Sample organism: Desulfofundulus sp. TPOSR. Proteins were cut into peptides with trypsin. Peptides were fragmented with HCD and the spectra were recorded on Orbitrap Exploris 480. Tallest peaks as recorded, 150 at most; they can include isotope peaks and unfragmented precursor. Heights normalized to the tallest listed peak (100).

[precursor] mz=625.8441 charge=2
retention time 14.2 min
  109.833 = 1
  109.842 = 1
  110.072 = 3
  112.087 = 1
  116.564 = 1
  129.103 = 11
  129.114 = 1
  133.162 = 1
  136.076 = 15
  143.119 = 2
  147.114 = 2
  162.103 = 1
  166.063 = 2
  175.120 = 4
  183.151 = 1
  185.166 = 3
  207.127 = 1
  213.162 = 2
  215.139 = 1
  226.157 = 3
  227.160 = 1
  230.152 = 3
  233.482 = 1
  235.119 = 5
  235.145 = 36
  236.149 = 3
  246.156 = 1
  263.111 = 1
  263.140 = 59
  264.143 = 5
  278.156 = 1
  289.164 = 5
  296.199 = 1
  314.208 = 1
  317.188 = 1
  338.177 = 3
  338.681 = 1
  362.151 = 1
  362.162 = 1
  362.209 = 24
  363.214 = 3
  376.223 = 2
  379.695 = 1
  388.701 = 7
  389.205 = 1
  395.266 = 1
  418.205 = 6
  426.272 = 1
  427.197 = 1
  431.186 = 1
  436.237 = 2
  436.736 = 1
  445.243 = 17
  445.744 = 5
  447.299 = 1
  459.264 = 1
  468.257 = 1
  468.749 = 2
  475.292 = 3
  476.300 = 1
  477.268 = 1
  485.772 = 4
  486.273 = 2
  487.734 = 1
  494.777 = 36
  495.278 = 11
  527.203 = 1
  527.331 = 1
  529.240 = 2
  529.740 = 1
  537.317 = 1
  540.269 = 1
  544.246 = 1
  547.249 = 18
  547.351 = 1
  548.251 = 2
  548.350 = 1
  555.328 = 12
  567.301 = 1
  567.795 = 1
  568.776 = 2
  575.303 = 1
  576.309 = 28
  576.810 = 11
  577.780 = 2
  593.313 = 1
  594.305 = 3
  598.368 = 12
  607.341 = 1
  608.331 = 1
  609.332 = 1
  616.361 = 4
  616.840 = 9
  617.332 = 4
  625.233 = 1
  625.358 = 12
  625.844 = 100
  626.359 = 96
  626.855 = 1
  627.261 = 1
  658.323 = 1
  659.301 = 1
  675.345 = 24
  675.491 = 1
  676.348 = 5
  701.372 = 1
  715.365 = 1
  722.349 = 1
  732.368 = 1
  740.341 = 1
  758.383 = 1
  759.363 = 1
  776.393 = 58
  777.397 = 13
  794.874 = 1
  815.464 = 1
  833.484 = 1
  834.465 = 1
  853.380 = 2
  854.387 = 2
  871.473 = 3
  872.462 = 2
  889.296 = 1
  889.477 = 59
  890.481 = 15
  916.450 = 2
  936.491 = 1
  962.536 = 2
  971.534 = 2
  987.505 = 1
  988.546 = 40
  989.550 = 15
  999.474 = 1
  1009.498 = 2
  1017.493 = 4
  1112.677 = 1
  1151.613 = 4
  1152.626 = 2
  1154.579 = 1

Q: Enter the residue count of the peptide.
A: Peptide length = 11 residues.

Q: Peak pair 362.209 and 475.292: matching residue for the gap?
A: Observed 113.083, residue mass 113.084, matched to leucine or isoleucine (L/I).

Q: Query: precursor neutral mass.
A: It comes to 1249.674 Da, via (m/z − 1.00728) × 2.

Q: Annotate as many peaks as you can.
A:
175.120  y1 +R
289.164  y3 +GG
418.205  y4 +E
547.249  y5 +E
675.345  y6 +K
338.177  y6(2+)
776.393  y7 +T
388.701  y7(2+)
889.477  y8 +L
445.243  y8(2+)
988.546  y9 +V
494.777  y9(2+)
1151.613  y10 +Y
576.309  y10(2+)
263.140  b2 +VY
362.209  b3 +V
475.292  b4 +L
833.484  b7 +TKE
529.240  y5-H2O
658.323  y6-NH3
758.383  y7-H2O
759.363  y7-NH3
379.695  y7-H2O(2+)
871.473  y8-H2O
436.237  y8-H2O(2+)
485.772  y9-H2O(2+)
567.301  y10-H2O(2+)
567.795  y10-NH3(2+)
815.464  b7-H2O
235.145  a2
447.299  a4
616.840  p-H2O(2+)
617.332  p-NH3(2+)
625.844  p(2+)
185.166  internal VL-CO
213.162  internal VL
215.139  internal LT
230.152  internal TK
296.199  internal VLT-H2O
314.208  internal VLT
376.223  internal YVL
112.087  R-NH3 immonium
129.114  R immonium
136.076  Y immonium
236.149  a2 iso1
264.143  b2 iso1
338.681  y6(2+) iso1
363.214  b3 iso1
389.205  y7(2+) iso1
436.736  y8-H2O(2+) iso1
445.744  y8(2+) iso1
476.300  b4 iso1
486.273  y9-H2O(2+) iso1
495.278  y9(2+) iso1
548.251  y5 iso1
576.810  y10(2+) iso1
676.348  y6 iso1
777.397  y7 iso1
890.481  y8 iso1
989.550  y9 iso1
1152.626  y10 iso1

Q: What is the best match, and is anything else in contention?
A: VYVLTKEEGGR
P(correct): 0.99

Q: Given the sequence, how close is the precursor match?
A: Since the calculated m/z is 625.8406, the error works out to +5.6 ppm.

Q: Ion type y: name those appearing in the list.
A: y1, y3, y4, y5, y6, y7, y8, y9 and y10.

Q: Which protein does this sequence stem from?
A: Elongation factor Tu (tuf, A0A6N7ILQ5, Desulfofundulus thermobenzoicus), residues 315 to 325; number of other genes with the same peptide: 1.

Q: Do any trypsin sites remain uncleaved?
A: 1 left uncut: after K6.